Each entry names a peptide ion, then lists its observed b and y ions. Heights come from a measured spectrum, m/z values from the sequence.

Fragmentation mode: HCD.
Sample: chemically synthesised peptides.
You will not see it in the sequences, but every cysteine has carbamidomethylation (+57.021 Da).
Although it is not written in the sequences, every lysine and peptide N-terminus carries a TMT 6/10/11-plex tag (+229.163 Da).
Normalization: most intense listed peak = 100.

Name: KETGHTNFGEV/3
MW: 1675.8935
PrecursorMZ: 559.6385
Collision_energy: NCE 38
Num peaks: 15
118.0863 17 y1
247.1288 2 y2
294.2177 3 b1 2+
304.1503 2 y3
358.7390 9 b2 2+
437.7736 53 b4 2+
451.2187 1 y4
506.3030 100 b5 2+
556.8268 30 b6 2+
587.4281 3 b1
613.8483 76 b7 2+
687.3825 11 b8 2+
715.8932 25 b9 2+
780.4146 5 b10 2+
874.5399 6 b4

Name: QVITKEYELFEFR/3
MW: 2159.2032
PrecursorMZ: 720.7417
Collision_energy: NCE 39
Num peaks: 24
120.0811 30 imm(F)
175.1190 46 y1
322.1874 100 y2
358.2288 53 b1
451.2299 5 y3
457.2972 34 b2
514.8470 11 b5 2+
570.3813 18 b3
579.3683 27 b6 2+
598.2984 6 y4
660.9000 17 b7 2+
671.4290 8 b4
725.4213 75 b8 2+
745.3981 5 y9 2+
781.9633 34 b9 2+
795.9219 10 y10 2+
840.4250 6 y6
852.4639 12 y11 2+
855.4976 14 b10 2+
901.9982 13 y12 2+
920.0189 21 b11 2+
993.5530 10 b12 2+
1132.5310 6 y8
1590.8365 1 y10

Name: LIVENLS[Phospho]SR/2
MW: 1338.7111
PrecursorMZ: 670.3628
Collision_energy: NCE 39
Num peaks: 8
175.1190 56 y1
262.1510 29 y2
343.2543 100 b1
456.3383 71 b2
555.4067 43 b3
684.4493 48 b4
798.4922 29 b5
911.5764 6 b6

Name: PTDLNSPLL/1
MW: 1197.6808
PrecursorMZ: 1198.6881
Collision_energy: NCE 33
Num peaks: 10
342.2387 5 y3
428.2707 11 b2
429.2708 2 y4
543.2976 100 b3
656.3817 33 b4
770.4246 66 b5
771.4247 2 y7
857.4566 65 b6
954.5094 6 b7
1067.5934 20 b8

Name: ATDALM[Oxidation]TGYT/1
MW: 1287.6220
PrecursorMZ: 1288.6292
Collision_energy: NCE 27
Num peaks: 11
301.2073 10 b1
402.2550 11 b2
441.1980 1 y4
517.2819 89 b3
588.2334 2 y5
588.3190 48 b4
701.4031 100 b5
848.4385 59 b6
949.4862 42 b7
1006.5077 32 b8
1169.5710 84 b9

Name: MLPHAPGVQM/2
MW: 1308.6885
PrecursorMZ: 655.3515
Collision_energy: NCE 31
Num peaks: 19
150.0583 2 y1
278.1169 25 y2
361.2107 14 b1
377.1853 4 y3
390.2254 50 b5 2+
434.2068 1 y4
438.7518 6 b6 2+
467.2625 45 b7 2+
474.2948 62 b2
516.7968 41 b8 2+
531.2595 100 y5
571.3475 6 b3
580.8260 35 b9 2+
602.2966 15 y6
708.4064 48 b4
779.4435 60 b5
836.4083 2 y8
933.5178 2 b7
1032.5862 4 b8

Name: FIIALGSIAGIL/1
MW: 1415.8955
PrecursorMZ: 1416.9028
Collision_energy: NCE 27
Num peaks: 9
603.4067 26 b3
674.4438 57 b4
787.5280 84 b5
844.5494 30 b6
931.5814 59 b7
1044.6655 55 b8
1115.7026 88 b9
1172.7241 53 b10
1285.8081 100 b11

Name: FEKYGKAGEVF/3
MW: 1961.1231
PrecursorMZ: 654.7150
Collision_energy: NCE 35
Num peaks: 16
166.0863 45 y1
265.1547 36 y2
377.2386 73 b1
432.2732 73 b3 2+
506.2812 100 b2
513.8049 55 b4 2+
542.3156 27 b5 2+
720.9445 36 b6 2+
728.9318 82 y9 2+
784.9738 64 b8 2+
793.4531 91 y10 2+
849.4951 91 b9 2+
879.5137 27 y6
899.0294 27 b10 2+
936.5352 73 y7
1099.5985 45 y8

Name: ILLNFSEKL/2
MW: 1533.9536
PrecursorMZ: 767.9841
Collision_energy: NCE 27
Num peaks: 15
343.2543 100 b1
456.3383 63 b2
489.3598 37 y2
569.4224 55 b3
618.4024 10 y3
683.4653 27 b4
702.4368 91 b8 2+
705.4344 30 y4
830.5338 20 b5
852.5028 22 y5
917.5658 5 b6
966.5458 42 y6
1046.6084 15 b7
1079.6299 31 y7
1192.7139 45 y8